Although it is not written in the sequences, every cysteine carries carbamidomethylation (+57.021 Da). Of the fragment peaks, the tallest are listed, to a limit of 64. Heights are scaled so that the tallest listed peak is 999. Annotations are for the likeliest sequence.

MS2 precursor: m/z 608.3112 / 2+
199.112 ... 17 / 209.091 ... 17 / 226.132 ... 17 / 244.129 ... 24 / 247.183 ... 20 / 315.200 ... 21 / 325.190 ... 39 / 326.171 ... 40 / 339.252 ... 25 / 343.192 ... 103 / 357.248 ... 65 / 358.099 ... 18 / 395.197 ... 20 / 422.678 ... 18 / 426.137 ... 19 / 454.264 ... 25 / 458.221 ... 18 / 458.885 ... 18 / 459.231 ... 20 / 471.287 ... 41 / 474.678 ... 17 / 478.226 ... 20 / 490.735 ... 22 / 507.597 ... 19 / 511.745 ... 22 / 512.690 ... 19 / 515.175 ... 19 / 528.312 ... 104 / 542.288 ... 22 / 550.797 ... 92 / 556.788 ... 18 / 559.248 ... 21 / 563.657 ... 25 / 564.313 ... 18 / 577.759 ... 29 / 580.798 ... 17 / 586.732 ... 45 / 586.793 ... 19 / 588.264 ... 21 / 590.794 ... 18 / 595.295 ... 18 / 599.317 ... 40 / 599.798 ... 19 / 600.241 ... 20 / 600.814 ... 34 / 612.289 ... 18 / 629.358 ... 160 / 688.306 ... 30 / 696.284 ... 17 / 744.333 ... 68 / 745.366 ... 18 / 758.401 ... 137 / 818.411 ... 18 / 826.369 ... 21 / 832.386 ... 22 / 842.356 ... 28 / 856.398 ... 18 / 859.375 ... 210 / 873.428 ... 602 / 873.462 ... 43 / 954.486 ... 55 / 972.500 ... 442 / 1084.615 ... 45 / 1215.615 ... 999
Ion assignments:
b2+ 244.129
a3+ 315.200
b3-H2O+ 325.190
b3-NH3+ 326.171
b3+ 343.192
y3+ 357.248
y4-NH3+ 454.264
b4+ 458.221
y4+ 471.287
y5+ 528.312
y10-NH3++ 542.288
y10++ 550.797
precursor-NH3++ 599.798
y6+ 629.358
b6+ 688.306
y7+ 758.401
b8-NH3+ 842.356
y8-NH3+ 856.398
b8+ 859.375
y8+ 873.428
y9-H2O+ 954.486
y9+ 972.500
precursor+ 1215.615
Potential peptides: {"DKVDETGNPLK": "99%"}
Molecular formula: C51H86N14O20
Monoisotopic mass: 1214.6143 Da
Precursor mass error: -5.3 ppm
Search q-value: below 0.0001
Precursor neutral mass: 1214.608 Da
Residues whose order the peaks leave open: P9-K11

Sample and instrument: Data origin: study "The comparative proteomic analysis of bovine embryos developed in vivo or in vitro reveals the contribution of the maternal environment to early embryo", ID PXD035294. Sample organism: Bos taurus. The study compares the proteome of bovine embryos developed in vivo (recovered from superovulated, inseminated donors) with embryos produced in vitro, to assess the maternal contribution to early development. Pools of 4 grade-1 embryos at five stages (4-6 cell, 8-12 cell, morula, compact morula, blastocyst) were analysed by label-free quantitative nanoLC-MS/MS, with 3-4 pools per origin and stage. The digesting enzyme was trypsin. Acquisition instrument: timsTOF.